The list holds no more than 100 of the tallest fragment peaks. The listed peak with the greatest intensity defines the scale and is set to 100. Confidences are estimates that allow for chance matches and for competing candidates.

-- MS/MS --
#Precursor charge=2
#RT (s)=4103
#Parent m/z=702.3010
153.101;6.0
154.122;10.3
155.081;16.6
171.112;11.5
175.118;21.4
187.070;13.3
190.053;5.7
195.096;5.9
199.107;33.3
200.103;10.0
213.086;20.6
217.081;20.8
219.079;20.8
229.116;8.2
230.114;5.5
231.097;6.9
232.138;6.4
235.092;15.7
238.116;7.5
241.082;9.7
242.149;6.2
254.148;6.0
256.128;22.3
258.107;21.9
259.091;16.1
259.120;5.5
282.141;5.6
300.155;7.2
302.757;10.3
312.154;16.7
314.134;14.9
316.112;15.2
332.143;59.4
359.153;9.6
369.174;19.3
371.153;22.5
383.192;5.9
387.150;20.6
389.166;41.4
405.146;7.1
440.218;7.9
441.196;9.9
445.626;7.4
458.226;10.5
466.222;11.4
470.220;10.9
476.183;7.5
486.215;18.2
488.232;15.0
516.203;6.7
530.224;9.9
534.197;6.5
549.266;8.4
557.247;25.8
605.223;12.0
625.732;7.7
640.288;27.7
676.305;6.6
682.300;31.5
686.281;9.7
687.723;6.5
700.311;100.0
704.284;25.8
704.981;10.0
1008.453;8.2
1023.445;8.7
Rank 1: AGEEVAM(ox)PDVGPTD - almost certain, 99%
Molecular formula: C57H90N14O25S
Calculated monoisotopic mass: 1402.5922 Da
Precursor error: -3.4 ppm
Share of listed intensity explained: 76%
Bonds covered: 9 of 13
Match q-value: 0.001
Source protein: Uncharacterized protein (CHLRE_10g427200v5, A0A2K3D9K8)
Order taken from the database: A1-E3, P8-D9, T13-D14
Fragment ions: 700.31 y7+ | 332.14 y3+ | 389.17 y4+ | 199.11 internal-PT | 682.30 y7-H2O+ | 640.29 b7-CH4SO+ | 557.25 b6+ | 704.28 b7+ | 371.15 y4-H2O+ | 256.13 internal-GPT | 258.11 b3+ | 219.08 internal-AM(ox) | 217.08 y2-H2O+ | 387.15 b4+ | 213.09 internal-PD | 369.17 internal-PDVG | 486.22 b5+ | 312.15 internal-PDV | 155.08 internal-GP | 259.09 internal-EE | 235.09 y2+ | 316.11 internal-GEE | 488.23 y5+ | 314.13 y3-H2O+ | 187.07 internal-GE | 171.11 internal-VA | 470.22 y5-H2O+ | 241.08 internal-EE-H2O | 686.28 b7-H2O+ | 359.15 a4+ | 229.12 internal-EV | 1008.45 b11-CH4SO+ | 238.12 internal-GPT-H2O | 300.16 internal-EVA | 231.10 internal-EE-CO | 254.15 internal-VGP | 282.14 internal-EVA-H2O | 230.11 a3+

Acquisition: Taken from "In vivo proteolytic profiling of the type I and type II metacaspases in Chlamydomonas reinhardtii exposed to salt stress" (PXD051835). Organism: Chlamydomonas reinhardtii. Cell lysis, protein N-termini and lysines butyrylated with light (wild type) or heavy 13C4 (mutant) NHS-butyrate, 1:1 mixing, ArgC-like trypsin digestion, SCX N-terminal peptide enrichment, methionine oxidation; nanoLC C18, Q Exactive HF DDA top-8. Sample conditions: material: cells; extract: N-terminal peptides enriched by strong cation exchange; mix: wild type (light label) and metacaspase mutant (heavy label). Peptides were produced with trypsin as the protease. Instrument used: Q Exactive HF. Fragmentation used: HCD.